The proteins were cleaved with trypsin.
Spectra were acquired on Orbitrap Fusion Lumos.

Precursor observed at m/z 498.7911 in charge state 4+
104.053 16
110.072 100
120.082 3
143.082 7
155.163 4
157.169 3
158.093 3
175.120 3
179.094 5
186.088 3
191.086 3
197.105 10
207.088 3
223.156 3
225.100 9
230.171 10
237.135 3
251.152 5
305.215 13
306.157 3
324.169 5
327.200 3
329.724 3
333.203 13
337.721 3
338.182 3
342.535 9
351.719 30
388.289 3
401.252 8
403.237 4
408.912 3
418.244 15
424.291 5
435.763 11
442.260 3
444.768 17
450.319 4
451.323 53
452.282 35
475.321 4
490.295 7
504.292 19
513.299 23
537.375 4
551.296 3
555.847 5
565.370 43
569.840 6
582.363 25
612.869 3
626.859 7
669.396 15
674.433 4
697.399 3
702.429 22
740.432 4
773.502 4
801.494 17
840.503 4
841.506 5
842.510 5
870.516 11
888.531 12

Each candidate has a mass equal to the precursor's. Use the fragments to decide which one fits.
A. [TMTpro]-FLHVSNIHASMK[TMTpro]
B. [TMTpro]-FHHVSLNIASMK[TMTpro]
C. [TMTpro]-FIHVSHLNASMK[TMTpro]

Option: C; peptide: [TMTpro]-FIHVSHLNASMK[TMTpro]. In terms of matched b and y ions, the counts are 14 for A, 9 for B and 17 for C.

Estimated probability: 99%
Ion assignments: Imm-H 110.072, y1+ 451.323, b2+ 565.370, b1+ 452.282, b3++ 351.719, y2+ 582.363, b6++ 513.299, b3+ 702.429, b6-H2O++ 504.292, b4+ 801.494, b5++ 444.768, Imm-M 104.053, b8+++ 418.244, y3+ 669.396, intact tag 305.215, b5+ 888.531, b5-H2O+ 870.516, b5-H2O++ 435.763, internal SH-CO 197.105, internal SH 225.100, b6+++ 342.535, b4++ 401.252, b8++ 626.859, b7++ 569.840, internal HVS 324.169, a1+ 424.291, internal IH 251.152, a2+ 537.375, a3+ 674.433, y4+ 740.432, a4+ 773.502, Imm-F 120.082, internal HVS-H2O 306.157, internal SHL 338.182, internal NA 186.088, internal SH-H2O 207.088, internal IH-CO 223.156, internal HV 237.135, internal NA-CO 158.093